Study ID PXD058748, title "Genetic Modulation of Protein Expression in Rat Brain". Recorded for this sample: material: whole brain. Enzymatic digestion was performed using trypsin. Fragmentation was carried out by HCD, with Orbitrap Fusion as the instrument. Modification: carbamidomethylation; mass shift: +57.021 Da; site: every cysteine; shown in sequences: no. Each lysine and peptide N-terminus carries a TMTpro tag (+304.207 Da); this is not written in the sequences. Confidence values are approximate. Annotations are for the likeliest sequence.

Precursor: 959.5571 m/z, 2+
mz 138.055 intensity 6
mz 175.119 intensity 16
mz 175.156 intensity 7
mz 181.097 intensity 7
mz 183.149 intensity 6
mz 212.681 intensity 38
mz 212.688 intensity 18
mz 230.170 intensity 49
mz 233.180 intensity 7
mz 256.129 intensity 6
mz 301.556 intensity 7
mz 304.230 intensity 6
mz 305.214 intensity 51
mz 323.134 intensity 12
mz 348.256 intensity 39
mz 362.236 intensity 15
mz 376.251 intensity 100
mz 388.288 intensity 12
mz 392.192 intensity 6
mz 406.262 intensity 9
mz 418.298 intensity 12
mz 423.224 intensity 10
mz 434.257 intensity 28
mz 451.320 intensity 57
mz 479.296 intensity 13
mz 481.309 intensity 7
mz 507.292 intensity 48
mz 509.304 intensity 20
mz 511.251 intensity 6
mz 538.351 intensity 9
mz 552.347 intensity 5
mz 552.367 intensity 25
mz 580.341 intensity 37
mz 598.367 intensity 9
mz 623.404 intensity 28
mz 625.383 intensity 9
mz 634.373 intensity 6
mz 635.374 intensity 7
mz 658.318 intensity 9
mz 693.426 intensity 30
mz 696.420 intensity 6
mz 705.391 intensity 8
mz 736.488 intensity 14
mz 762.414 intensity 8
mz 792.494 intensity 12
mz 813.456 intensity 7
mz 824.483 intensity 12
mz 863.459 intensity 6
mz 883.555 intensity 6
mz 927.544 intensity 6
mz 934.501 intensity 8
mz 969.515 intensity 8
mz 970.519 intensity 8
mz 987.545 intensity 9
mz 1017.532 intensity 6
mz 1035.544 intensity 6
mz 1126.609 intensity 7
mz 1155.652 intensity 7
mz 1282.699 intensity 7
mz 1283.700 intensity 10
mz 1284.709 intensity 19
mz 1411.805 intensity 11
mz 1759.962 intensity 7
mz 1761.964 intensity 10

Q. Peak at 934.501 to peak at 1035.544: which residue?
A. The residue matching the gap of 101.043 is threonine (T), residue mass 101.048.

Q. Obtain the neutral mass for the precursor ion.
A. First m/z − 1.00728, then × 2: 1917.100 Da.

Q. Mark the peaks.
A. 376.251 b1, 451.320 y1, 305.214 intact tag, 507.292 b2, 348.256 a1, 623.404 y3, 552.367 y2, 736.488 y4, 479.296 a2, 1411.805 y11, 705.391 b4, 762.414 b5, 934.501 b7, 1035.544 b8, 1017.532 b8-H2O, 883.555 y5, 863.459 b6, 256.129 internal PTG

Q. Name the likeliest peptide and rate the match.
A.
1) AMPTGTATFIATK | probable, 90%

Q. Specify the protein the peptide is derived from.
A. Transforming growth factor, beta receptor associated protein 1 (Tgfbrap1, A0A0G2JV19), residues 117 to 129.

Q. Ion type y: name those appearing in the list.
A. y1, y2, y3, y4, y5 and y11.

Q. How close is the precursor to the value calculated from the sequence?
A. The mass error is +5.5 ppm, as the calculated m/z is 959.5518.

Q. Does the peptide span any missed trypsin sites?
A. It has none.